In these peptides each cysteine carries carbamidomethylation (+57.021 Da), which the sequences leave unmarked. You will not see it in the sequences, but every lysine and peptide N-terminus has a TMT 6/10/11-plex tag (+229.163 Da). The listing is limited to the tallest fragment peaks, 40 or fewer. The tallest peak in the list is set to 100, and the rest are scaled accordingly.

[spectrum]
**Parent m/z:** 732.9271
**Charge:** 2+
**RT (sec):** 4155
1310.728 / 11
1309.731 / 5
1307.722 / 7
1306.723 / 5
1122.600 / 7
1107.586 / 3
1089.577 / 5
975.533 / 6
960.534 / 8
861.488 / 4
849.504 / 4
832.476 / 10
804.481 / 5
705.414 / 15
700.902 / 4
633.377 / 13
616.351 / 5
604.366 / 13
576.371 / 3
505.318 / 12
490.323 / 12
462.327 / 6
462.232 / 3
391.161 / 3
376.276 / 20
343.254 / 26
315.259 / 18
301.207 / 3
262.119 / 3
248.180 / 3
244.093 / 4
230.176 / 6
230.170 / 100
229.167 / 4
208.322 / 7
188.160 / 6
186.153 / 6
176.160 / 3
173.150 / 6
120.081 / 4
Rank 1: LFNEVQEK
How sure: 0.99
Also possible: n/a
Molecular formula: C61[13C]8H111N13[15N]2O19
Theoretical neutral mass: 1463.8390 Da
Mass error: +0.5 ppm
Intensity explained: 74%
Bonds covered: 6 of 7
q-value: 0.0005
Protein match: RNA cytidine acetyltransferase (NAT10, Q9H0A0)
Protein positions: 905-912
Precursor neutral mass: 1463.840 Da
Interpreted peaks: [(376.276, "y1+"), (505.318, "y2+"), (633.377, "y3+"), (861.488, "y5+"), (975.533, "y6+"), (1122.600, "y7+"), (343.254, "b1+"), (490.323, "b2+"), (604.366, "b3+"), (832.476, "b5+"), (960.534, "b6+"), (1089.577, "b7+"), (616.351, "y3-NH3+"), (315.259, "a1+"), (462.327, "a2+"), (576.371, "a3+"), (804.481, "a5+"), (244.093, "NE internal"), (262.119, "FN internal"), (391.161, "FNE internal"), (120.081, "imm F"), (230.170, "whole tag")]

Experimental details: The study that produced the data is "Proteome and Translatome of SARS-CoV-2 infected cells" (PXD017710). Sample origin: Homo sapiens. Conditions of this sample: run type: fraction series; material: cells; fraction: 4. Proteins were digested with trypsin. Recorded with HCD fragmentation (instrument: Q Exactive HF).